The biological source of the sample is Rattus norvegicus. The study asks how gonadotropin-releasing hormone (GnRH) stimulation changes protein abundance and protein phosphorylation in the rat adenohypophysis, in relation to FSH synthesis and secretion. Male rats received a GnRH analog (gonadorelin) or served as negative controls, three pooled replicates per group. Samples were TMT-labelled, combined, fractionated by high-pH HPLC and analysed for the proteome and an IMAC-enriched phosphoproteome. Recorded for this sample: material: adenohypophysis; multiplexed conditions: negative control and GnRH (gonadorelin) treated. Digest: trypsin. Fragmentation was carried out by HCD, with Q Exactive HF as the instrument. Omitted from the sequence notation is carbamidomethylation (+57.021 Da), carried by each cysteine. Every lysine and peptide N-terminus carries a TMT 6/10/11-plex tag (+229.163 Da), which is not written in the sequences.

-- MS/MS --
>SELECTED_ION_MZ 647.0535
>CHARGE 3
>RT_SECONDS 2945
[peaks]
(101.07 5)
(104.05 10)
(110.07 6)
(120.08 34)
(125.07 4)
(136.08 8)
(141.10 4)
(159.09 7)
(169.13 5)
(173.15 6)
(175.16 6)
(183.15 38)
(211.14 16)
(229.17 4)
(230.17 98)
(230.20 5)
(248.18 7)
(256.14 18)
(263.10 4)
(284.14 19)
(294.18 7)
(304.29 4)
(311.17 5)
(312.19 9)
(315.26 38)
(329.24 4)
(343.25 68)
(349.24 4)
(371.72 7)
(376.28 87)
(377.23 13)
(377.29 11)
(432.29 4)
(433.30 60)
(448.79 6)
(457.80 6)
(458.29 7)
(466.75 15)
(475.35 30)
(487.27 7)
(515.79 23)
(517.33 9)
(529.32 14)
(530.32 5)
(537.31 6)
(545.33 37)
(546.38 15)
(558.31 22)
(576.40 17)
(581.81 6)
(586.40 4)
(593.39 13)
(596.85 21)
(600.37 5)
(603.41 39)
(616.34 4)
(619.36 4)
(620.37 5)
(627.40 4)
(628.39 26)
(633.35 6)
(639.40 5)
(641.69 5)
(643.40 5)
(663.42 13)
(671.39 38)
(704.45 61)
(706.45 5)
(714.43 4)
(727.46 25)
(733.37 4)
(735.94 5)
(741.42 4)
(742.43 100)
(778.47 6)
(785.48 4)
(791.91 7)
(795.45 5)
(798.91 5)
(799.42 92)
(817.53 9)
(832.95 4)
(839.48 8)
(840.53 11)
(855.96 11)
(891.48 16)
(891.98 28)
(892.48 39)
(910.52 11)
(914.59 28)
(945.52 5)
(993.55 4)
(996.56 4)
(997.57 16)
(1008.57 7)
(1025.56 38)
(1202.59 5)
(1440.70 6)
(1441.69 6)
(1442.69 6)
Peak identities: y1 +K (376.28) | y2 +G (433.30) | y3 +L (546.38) | y4 +G (603.41) | y5 +T (704.45) | y6 +I (817.53) | y7 +P (914.59) | y7++ (457.80) | b2 +QE (487.27) | b3 +A (558.31) | b4 +L (671.39) | b5 +A (742.43) | b6 +P (839.48) | b7 +W (1025.56) | y7-H2O++ (448.79) | a3 (530.32) | a4 (643.40) | a5 (714.43) | a7 (997.57) | internal PIT-H2O (294.18) | internal PIT (312.19) | immonium Q (101.07) | immonium W (159.09) | whole tag (230.17)
Best candidate: QEALAPWPITGLGK
Conf.: 0.99
Also possible: none
Precursor error: +2.2 ppm | Matched intensity: 42% | Cleavages seen: 12 of 13 | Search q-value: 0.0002 | Residues the ladder does not order: Q1-E2